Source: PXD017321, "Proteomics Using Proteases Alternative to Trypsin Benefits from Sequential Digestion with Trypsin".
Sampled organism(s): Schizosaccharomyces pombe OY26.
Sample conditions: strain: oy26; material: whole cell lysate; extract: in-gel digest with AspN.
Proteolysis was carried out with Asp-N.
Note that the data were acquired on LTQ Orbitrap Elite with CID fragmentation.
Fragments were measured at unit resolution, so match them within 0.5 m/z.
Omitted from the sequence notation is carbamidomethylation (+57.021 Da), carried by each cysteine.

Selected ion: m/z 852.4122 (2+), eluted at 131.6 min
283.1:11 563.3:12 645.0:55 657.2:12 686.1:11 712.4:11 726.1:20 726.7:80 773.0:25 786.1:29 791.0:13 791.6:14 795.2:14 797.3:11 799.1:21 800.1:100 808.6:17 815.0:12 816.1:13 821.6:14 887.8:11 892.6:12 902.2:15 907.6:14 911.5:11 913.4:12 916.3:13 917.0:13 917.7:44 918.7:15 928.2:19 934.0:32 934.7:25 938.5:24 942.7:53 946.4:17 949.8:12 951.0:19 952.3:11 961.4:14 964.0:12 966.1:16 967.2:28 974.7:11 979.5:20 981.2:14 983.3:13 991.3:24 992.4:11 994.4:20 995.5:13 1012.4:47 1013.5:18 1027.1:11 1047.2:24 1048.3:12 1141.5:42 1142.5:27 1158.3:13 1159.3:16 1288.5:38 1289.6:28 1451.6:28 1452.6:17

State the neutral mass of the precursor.
The expression (m/z − 1.00728) × 2 evaluates to 1702.810 Da.

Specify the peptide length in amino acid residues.
14 residues in total.

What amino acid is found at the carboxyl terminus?
S = serine.

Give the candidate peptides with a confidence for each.
DEAEVLKQVEFYFS
Reliability: near certain, 99%

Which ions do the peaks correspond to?
657.2: b6 | 913.4: b8 | 1012.4: b9 | 1141.5: b10 | 1288.5: b11 | 645.0: b11(2+) | 1451.6: b12 | 726.7: b12(2+) | 800.1: b13(2+) | 994.4: b9-18 | 995.5: b9-18 M+1 | 1013.5: b9 M+1 | 1142.5: b10 M+1 | 1289.6: b11 M+1 | 1452.6: b12 M+1

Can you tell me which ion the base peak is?
m/z 800.1 is b13(2+): the first 13 residues (DEAEVLKQVEFYF), charge 2+.

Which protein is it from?
La protein homolog (sla1, P87058), residues 63 to 76.

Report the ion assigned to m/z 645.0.
You are looking at b11(2+) at m/z 645.0, which corresponds to the first 11 residues (DEAEVLKQVEF), charge 2+.